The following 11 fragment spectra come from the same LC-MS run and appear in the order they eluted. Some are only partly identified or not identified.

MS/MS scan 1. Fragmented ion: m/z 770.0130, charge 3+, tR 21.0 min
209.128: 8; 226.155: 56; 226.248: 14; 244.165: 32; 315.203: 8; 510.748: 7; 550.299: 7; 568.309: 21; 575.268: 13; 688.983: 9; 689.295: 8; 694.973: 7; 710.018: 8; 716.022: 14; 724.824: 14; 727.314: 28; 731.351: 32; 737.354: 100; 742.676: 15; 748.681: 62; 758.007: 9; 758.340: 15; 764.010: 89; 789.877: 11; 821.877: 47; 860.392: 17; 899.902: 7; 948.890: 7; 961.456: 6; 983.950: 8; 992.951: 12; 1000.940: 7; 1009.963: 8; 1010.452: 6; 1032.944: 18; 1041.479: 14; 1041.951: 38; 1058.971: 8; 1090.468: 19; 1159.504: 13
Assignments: 737.354 (prec-H3PO4 3+); 764.010 (prec-H2O 3+); 748.681 (prec-CH4SO 3+); 226.155 (b2); 821.877 (y15 2+); 1041.951 (y19 2+); 244.165 (y2); 727.314 (y20 3+); 568.309 (b6-H3PO4); 1090.468 (y20 2+); 1032.944 (b19 2+); 860.392 (y8); 1041.479 (y20-H3PO4 2+); 724.824 (b13 2+); 1159.504 (y11); 575.268 (b10 2+); 992.951 (y19-H3PO4 2+); 789.877 (y15-CH4SO 2+); 983.950 (b19-H3PO4 2+); 209.128 (b2-NH3); 315.203 (y3); 948.890 (y17 2+); 510.748 (b9 2+); 899.902 (y17-H3PO4 2+)
Putative peptide: KPSVSS[+79.9663]PTREPSDSSHSM[+15.9949]APK
Match probability: 75%
Runners-up: KPSVS[+79.9663]SPTREPSDSSHSM[+15.9949]APK 15%
These differ only in where the modification sits.

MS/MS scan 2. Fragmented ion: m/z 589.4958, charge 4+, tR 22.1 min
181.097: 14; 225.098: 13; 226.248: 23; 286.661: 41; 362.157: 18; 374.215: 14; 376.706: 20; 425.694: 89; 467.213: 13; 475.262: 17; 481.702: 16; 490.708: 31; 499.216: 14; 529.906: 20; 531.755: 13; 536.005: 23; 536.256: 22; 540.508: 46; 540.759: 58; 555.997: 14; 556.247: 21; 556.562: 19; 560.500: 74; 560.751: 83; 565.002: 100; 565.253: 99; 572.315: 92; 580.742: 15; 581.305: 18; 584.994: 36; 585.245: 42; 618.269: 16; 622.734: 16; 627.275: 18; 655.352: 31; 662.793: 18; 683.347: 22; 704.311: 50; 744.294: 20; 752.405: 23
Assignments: 565.002 (prec-H3PO4 4+); 565.253 (prec-H3PO4 4+ isotope); 572.315 (y6); 425.694 (y8 2+); 704.311 (b14-H3PO4 2+); 585.245 (prec-NH3 4+); 286.661 (y6 2+); 584.994 (prec-H2O 4+); 655.352 (y7-H3PO4); 490.708 (b9-H2O 2+); 752.405 (y8-H3PO4); 744.294 (b14-H2O 2+); 376.706 (y8-H3PO4 2+); 362.157 (b3); 627.275 (b12 2+); 662.793 (b13 2+); 475.262 (y5); 618.269 (b5-H2O); 374.215 (y4); 499.216 (b4); 467.213 (y9-H3PO4 2+); 225.098 (b2)
Putative peptide: HSHHHSSSTPSAAT[+79.9663]PT[+79.9663]PTAGAR
Match probability: 65%
Runners-up: HSHHHSSST[+79.9663]PSAATPT[+79.9663]PTAGAR 5%; HSHHHSS[+79.9663]STPSAATPT[+79.9663]PTAGAR 5%; HSHHHS[+79.9663]SSTPSAATPT[+79.9663]PTAGAR 5%
These differ only in where the modification sits.

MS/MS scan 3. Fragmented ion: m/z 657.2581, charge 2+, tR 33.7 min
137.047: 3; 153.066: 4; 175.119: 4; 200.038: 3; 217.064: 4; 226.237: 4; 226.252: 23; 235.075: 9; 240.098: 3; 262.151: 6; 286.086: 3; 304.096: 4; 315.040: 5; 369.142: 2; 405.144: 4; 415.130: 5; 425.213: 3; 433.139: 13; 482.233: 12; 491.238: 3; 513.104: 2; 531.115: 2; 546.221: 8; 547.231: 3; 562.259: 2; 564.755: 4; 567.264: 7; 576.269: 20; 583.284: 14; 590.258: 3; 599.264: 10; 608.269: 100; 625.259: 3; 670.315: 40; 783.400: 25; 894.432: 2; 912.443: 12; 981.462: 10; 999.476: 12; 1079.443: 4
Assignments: 608.269 (prec-H3PO4 2+); 670.315 (y6); 783.400 (y7); 583.284 (y5); 433.139 (b4-H3PO4); 912.443 (y8); 482.233 (y4); 981.462 (y9-H3PO4); 235.075 (b2); 546.221 (b5-H3PO4); 262.151 (y2); 315.040 (int(M[+15.9949]S[+79.9663])); 304.096 (b3-H3PO4); 564.755 (y10-H3PO4 2+); 217.064 (b2-H2O); 1079.443 (y9); 175.119 (y1); 625.259 (prec-CH4SO 2+); 491.238 (y9-H3PO4 2+); 425.213 (y3); 531.115 (b4); 894.432 (y8-H2O); 513.104 (b4-H2O)
Putative peptide: SM[+15.9949]S[+79.9663]ELSTGYSR
Match probability: 95%
Runners-up: S[+79.9663]M[+15.9949]SELSTGYSR 5%
These differ only in where the modification sits.
Calculated monoisotopic mass: 1312.5006 Da

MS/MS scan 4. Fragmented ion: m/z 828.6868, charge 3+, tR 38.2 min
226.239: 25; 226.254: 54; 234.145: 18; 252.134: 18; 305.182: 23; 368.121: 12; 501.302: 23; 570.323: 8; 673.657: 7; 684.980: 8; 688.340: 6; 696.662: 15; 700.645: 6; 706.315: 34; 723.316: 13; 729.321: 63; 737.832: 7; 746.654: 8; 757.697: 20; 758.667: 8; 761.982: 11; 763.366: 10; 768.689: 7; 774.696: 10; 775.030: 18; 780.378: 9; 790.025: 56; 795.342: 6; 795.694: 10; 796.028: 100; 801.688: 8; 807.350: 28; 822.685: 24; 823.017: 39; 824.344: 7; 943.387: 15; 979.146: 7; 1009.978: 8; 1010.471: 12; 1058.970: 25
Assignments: 796.028 (prec-H3PO4 3+); 823.017 (prec-NH3 3+); 706.315 (y19 3+); 807.350 (prec-CH4SO 3+); 1058.970 (y19 2+); 822.685 (prec-H2O 3+); 305.182 (y3); 501.302 (y5); 234.145 (y2); 943.387 (b17-H3PO4 2+); 1010.471 (b10-H3PO4); 368.121 (b3); 761.982 (y20 3+); 570.323 (y6-H3PO4); 1009.978 (y19-H3PO4 2+); 688.340 (y13-H3PO4 2+)
Putative peptide: LSS[+79.9663]PSDKDTPSM[+15.9949]NTMKS[+79.9663]PVASK
Match probability: 40%
Runners-up: LSS[+79.9663]PSDKDTPSMNTM[+15.9949]KS[+79.9663]PVASK 35%; LS[+79.9663]SPSDKDTPSMNTM[+15.9949]KS[+79.9663]PVASK 5%
These differ only in where the modification sits.

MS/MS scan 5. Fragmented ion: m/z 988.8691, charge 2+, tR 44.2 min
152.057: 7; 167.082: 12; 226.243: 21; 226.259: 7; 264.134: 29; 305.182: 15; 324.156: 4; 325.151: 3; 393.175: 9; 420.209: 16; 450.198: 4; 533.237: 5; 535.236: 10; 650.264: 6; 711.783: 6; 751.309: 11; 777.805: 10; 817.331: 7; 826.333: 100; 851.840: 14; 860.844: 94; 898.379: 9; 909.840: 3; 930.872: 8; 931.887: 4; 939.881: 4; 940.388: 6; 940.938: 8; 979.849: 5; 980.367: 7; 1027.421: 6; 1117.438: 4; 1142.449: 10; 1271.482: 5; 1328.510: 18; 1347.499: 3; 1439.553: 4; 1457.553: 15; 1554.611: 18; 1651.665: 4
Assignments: 826.333 (y15 2+); 860.844 (y16-H3PO4 2+); 1554.611 (y14); 1328.510 (y12); 420.209 (y4); 1457.553 (y13); 305.182 (y3); 751.309 (y7); 777.805 (y14 2+); 1142.449 (y10); 535.236 (y5); 898.379 (y8); 817.331 (y15-H2O 2+); 1027.421 (y9); 940.388 (prec-H3PO4 2+ isotope); 650.264 (y6); 1271.482 (y11); 939.881 (prec-H3PO4 2+); 324.156 (int(PPE)); 1651.665 (y15); 1439.553 (y13-H2O); 909.840 (y16 2+); 325.151 (b4-H3PO4)
Putative peptide: ASS[+79.9663]PPEGEDEFTDDDGTK
Match probability: 95%
Runners-up: none
Calculated monoisotopic mass: 1975.7208 Da

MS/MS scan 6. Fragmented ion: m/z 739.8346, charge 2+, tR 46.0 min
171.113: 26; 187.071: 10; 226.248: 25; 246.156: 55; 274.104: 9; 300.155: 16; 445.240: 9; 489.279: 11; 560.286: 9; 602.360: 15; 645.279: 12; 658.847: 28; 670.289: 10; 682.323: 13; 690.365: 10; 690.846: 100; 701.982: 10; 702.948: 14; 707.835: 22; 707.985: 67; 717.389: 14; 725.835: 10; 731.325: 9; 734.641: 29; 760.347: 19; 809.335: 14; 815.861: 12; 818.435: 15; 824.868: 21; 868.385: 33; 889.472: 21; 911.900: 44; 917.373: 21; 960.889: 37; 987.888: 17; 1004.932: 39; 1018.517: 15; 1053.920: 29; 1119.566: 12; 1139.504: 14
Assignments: 690.846 (prec-H3PO4 2+); 707.835 (prec-CH4SO 2+); 1018.517 (b10); 1139.504 (y11-H3PO4); 670.289 (y6-H3PO4); 731.325 (prec-NH3 2+)
Putative peptide: KISGPLDYSGS[+79.9663]M[+15.9949]K
Match probability: 70%
Runners-up: KISGPLDYS[+79.9663]GSM[+15.9949]K 15%; KIS[+79.9663]GPLDYSGSM[+15.9949]K 5%
These differ only in where the modification sits.

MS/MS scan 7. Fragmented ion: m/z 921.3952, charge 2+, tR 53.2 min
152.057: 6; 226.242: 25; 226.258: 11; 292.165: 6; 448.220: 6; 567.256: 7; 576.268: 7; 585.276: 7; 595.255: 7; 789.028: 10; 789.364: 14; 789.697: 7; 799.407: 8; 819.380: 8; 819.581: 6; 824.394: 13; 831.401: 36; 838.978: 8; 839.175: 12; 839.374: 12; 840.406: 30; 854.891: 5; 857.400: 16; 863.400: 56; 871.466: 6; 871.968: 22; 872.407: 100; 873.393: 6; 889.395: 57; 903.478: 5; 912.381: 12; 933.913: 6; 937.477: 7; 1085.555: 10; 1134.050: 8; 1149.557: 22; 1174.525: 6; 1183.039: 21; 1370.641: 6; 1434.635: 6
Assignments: 872.407 (prec-H3PO4 2+); 889.395 (prec-CH4SO 2+); 1149.557 (y11); 824.394 (y8); 912.381 (prec-H2O 2+); 1085.555 (y11-CH4SO); 937.477 (y9); 595.255 (b5-H3PO4); 567.256 (y5); 292.165 (b2); 448.220 (b4-H3PO4)
Putative peptide: KYSS[+79.9663]M[+15.9949]PDISGLSM[+15.9949]SAR
Match probability: 55%
Runners-up: KYS[+79.9663]SM[+15.9949]PDISGLSM[+15.9949]SAR 30%
These differ only in where the modification sits.

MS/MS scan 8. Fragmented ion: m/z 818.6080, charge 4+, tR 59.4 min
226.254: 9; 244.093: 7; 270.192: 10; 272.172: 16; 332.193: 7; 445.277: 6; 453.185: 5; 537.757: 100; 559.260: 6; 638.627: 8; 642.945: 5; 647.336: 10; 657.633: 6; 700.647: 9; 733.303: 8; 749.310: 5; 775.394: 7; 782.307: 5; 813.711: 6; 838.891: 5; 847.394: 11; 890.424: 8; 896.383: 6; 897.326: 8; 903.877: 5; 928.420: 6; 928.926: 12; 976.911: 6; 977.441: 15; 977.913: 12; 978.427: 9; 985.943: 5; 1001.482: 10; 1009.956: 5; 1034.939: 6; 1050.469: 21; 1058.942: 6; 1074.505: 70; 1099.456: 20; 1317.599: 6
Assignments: 537.757 (y11 2+); 1074.505 (y11); 1050.469 (b20-H3PO4 2+); 1099.456 (b20 2+); 977.913 (b17 2+); 928.926 (b17-H3PO4 2+); 847.394 (b16-H3PO4 2+); 647.336 (y7); 270.192 (b2); 890.424 (y9); 733.303 (b20 3+); 332.193 (y4); 775.394 (y8); 244.093 (int(DQ)); 1317.599 (y14); 896.383 (b16 2+); 1034.939 (b19 2+); 445.277 (y5); 985.943 (b19-H3PO4 2+)
Putative peptide: RLPSQHHLS[+79.9663]GS[+79.9663]LSSSGYGGEPSDQSDIGGAK
Match probability: 10%
Runners-up: RLPS[+79.9663]QHHLSGS[+79.9663]LSSSGYGGEPSDQSDIGGAK 5%; RLPS[+79.9663]QHHLS[+79.9663]GSLSSSGYGGEPSDQSDIGGAK 5%; RLPSQHHLS[+79.9663]GSLSS[+79.9663]SGYGGEPSDQSDIGGAK 5%
These differ only in where the modification sits.

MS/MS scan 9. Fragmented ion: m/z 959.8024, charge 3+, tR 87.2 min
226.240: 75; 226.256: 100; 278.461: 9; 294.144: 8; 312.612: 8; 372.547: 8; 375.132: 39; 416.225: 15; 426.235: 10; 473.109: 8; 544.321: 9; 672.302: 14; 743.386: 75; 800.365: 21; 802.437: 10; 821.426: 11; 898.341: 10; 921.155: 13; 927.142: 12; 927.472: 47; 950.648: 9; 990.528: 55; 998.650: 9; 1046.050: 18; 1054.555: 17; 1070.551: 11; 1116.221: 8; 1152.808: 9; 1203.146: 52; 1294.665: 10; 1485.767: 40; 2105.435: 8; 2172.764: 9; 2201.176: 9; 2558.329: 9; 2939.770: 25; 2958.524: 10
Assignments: 743.386 (y15 2+); 990.528 (y20 2+); 1203.146 (y24 2+); 1485.767 (y15); 375.132 (b4-H3PO4); 800.365 (b8-H3PO4); 1046.050 (y21-NH3 2+); 1054.555 (y21 2+); 416.225 (y4); 672.302 (b7-H3PO4); 927.142 (prec-H3PO4 3+); 821.426 (y17 2+); 426.235 (int(PSLQ)); 898.341 (b8); 544.321 (y5); 473.109 (b4)
Putative peptide: S[+79.9663]M[+15.9949]SAPSLQPLQGVPSGGLQSSEVKPSGR
Match probability: 80%
Runners-up: SM[+15.9949]S[+79.9663]APSLQPLQGVPSGGLQSSEVKPSGR 10%
These differ only in where the modification sits.

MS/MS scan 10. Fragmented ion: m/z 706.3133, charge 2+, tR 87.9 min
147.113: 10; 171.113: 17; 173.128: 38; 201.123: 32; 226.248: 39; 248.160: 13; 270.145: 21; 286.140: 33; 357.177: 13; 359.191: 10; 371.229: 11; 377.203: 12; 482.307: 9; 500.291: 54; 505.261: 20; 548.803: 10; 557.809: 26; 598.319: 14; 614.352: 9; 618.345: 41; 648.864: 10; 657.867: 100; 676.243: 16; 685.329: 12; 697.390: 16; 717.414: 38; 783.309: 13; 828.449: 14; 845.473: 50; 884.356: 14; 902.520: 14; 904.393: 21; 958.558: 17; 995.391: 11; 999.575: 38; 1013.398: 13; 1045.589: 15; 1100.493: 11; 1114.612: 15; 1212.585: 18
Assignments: 286.140 (b3); 201.123 (y2-H3PO4); 171.113 (b2); 884.356 (y7); 1013.398 (y8); 783.309 (y6); 685.329 (y6-H3PO4); 995.391 (y8-H2O)
Putative peptide: GLDIETPSHYT[+79.9663]V
Match probability: 50%
Runners-up: GLDIETPS[+79.9663]HYTV 45%
These differ only in where the modification sits.

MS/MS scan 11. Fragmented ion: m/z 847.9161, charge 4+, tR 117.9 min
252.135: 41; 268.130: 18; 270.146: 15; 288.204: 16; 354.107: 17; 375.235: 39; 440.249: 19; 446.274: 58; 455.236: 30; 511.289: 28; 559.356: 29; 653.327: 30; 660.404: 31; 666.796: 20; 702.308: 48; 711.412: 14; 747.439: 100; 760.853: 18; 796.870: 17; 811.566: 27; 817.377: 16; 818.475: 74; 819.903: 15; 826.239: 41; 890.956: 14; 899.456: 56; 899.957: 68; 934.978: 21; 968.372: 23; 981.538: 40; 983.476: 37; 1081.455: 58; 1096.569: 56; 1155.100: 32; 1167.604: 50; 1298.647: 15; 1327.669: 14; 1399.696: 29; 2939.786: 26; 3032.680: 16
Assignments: 747.439 (y7); 818.475 (y8); 899.957 (y17 2+ isotope); 446.274 (y4); 1081.455 (b10); 899.456 (y17 2+); 1096.569 (y10); 1167.604 (y11); 252.135 (int(PAT-H2O)); 981.538 (y9); 375.235 (y3); 983.476 (b10-H3PO4); 660.404 (y6); 1399.696 (y13); 559.356 (y5); 511.289 (int(PATAVA)); 968.372 (b9); 934.978 (y18 2+); 440.249 (int(PATAV)); 354.107 (b3); 288.204 (y2); 1298.647 (y12); 270.146 (int(PAT))
Putative peptide: SVS[+79.9663]PTSNSQLPATAVAPSTLTMADYASTLASLR
Match probability: 70%
Runners-up: S[+79.9663]VSPTSNSQLPATAVAPSTLTMADYASTLASLR 25%
These differ only in where the modification sits.

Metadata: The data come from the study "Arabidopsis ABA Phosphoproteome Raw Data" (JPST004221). The sample comes from Arabidopsis thaliana. The sample: strain: Col-0; genotype: wild type; material: root; treatment: abscisic acid (ABA); dose: 50 µM; time: 0 min; extract: phosphopeptide enrichment (HAMMOC). Protein digestion was performed with trypsin. Spectra from Q Exactive, fragmentation method HCD.